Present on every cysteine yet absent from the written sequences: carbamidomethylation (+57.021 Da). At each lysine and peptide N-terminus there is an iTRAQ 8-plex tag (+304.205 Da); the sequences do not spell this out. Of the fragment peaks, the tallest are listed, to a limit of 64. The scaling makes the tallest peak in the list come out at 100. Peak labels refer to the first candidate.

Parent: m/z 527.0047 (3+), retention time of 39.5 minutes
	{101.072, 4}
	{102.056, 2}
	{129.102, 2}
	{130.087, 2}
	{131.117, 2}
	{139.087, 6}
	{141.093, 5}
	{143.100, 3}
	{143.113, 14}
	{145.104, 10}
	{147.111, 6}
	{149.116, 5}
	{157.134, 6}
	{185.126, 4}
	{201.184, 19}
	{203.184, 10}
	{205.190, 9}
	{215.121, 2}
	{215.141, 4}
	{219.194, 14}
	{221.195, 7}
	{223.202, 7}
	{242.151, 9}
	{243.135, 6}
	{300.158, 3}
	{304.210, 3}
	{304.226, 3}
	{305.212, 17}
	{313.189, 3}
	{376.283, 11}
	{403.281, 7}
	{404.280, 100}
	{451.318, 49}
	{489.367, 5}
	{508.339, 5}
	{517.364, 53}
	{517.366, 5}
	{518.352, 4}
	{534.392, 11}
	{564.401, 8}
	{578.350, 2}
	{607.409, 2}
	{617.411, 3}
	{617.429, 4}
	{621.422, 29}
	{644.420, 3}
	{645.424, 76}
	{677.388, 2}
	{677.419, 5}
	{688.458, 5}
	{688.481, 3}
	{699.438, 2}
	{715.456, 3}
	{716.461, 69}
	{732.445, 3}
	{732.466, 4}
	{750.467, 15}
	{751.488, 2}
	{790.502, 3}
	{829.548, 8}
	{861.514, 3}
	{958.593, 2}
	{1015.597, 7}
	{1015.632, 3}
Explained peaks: 101.072 = immonium Q | 102.056 = immonium E | 157.134 = int AL-CO | 185.126 = int AL | 215.141 = int LE-CO | 242.151 = int LQ | 243.135 = int LE | 300.158 = int LEG | 305.212 = whole tag | 313.189 = int LQA | 376.283 = a1 | 404.280 = b1 | 451.318 = y1 | 489.367 = a2 | 517.366 = b2 | 564.401 = y2 | 617.429 = a3 | 621.422 = y3 | 645.424 = b3 | 699.438 = b4-NH3 | 716.461 = b4 | 732.466 = y4-H2O | 750.467 = y4 | 829.548 = b5 | 958.593 = b6 | 1015.597 = b7
Peptide candidates:
- VLQALEGLK (prob. 99%)
Modifications: only the fixed ones; Molecular formula: C58[13C]14H127N17[15N]2O19; Mass error: -2.7 ppm; Explained intensity: 64%; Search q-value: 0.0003; Observed mass: 1577.992 Da; Order taken from the database: none

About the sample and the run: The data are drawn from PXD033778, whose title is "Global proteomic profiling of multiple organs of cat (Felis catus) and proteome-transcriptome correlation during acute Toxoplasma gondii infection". In terms of species, the sample is from Felis catus. Conditions of this sample: time: 7 days post-infection. The peptides result from digestion with trypsin. Mass spectrometer used: TripleTOF 5600.